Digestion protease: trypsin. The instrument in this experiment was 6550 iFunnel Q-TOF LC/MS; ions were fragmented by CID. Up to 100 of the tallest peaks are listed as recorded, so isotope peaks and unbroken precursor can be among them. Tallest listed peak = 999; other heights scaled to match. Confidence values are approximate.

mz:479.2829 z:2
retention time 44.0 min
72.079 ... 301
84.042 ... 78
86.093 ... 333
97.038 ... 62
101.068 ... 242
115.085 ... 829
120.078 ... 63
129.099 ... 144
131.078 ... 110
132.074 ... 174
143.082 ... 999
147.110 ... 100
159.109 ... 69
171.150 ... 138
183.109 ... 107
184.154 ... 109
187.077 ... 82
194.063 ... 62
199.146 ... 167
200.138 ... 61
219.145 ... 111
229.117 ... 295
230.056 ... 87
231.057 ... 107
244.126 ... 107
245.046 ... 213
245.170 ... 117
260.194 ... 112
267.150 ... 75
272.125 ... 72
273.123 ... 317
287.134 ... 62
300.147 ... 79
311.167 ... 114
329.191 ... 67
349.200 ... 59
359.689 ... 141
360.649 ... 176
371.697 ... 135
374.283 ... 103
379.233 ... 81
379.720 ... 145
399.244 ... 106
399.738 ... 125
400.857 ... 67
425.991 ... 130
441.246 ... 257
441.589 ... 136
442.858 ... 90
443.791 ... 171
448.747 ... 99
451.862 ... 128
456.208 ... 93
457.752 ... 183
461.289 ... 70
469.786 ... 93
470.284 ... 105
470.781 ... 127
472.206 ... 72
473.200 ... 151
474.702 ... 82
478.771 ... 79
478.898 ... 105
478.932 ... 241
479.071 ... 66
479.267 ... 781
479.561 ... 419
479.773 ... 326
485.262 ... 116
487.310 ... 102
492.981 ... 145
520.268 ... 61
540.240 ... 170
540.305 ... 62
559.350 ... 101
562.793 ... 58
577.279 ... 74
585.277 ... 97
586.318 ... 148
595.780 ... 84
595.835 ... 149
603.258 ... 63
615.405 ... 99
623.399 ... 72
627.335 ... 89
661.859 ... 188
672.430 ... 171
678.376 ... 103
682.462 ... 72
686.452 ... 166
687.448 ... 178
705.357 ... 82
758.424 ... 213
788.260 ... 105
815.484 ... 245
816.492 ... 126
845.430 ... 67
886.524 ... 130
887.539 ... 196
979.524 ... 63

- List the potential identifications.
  {"AAEAELLIK": "very strong"}

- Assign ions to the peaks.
  a2 = 115.085 | b2 = 143.082 | a3 = 244.126 | y2 = 260.194 | b3 = 272.125 | y7-H2O++ = 399.244 | y7-NH3++ = 399.738 | prec-H2O++ = 470.284 | b5 = 472.206 | b6 = 585.277 | y5 = 615.405 | y6 = 686.452 | y7 = 815.484 | y7 isotope = 816.492 | y8 = 886.524

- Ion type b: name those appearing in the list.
  b2, b3, b5 and b6.

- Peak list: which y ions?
  y2, y5, y6, y7 and y8.